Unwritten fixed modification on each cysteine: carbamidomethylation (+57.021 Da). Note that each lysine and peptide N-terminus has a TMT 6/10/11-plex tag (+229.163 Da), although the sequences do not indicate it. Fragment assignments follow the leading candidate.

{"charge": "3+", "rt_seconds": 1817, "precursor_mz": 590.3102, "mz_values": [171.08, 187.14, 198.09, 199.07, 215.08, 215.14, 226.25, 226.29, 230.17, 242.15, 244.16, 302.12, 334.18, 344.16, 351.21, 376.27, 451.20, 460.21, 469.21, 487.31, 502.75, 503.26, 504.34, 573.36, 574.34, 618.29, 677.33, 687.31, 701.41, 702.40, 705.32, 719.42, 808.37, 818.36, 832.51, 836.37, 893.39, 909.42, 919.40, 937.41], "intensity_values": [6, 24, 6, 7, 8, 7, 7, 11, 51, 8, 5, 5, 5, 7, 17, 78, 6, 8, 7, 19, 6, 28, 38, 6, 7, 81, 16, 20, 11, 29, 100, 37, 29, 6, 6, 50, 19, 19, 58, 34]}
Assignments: [(376.27, "y1"), (504.34, "y2"), (719.42, "y4"), (832.51, "y5"), (503.26, "b3"), (618.29, "b4"), (705.32, "b5"), (836.37, "b6"), (937.41, "b7"), (487.31, "y2-NH3"), (244.16, "y2-NH3²⁺"), (573.36, "y3-H2O"), (574.34, "y3-NH3"), (701.41, "y4-H2O"), (702.40, "y4-NH3"), (351.21, "y4-H2O²⁺"), (687.31, "b5-H2O"), (818.36, "b6-H2O"), (919.40, "b7-H2O"), (677.33, "a5"), (808.37, "a6"), (909.42, "a7"), (187.14, "int. TL-CO"), (215.14, "int. TL"), (242.15, "int. LQ"), (230.17, "tag ion")]
Top candidate: GTDDSMTLQSQK
ID confidence: 99%
Not ruled out: none in contention
Calculated mass: 1767.9079 Da | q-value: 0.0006 | Precursor neutral mass: 1767.909 Da | Order not fixed by the main ion series: G1-D3, Q9-S10

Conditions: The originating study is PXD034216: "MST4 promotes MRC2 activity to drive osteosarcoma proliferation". Organism of origin: Homo sapiens. Sample details: strain: SaOS-2; material: osteosarcoma cells; tmt mix: MST4 overexpression and empty vector control, three replicates each. Digestion of the proteins employed trypsin. Fragmentation by HCD; spectra measured on Orbitrap Fusion.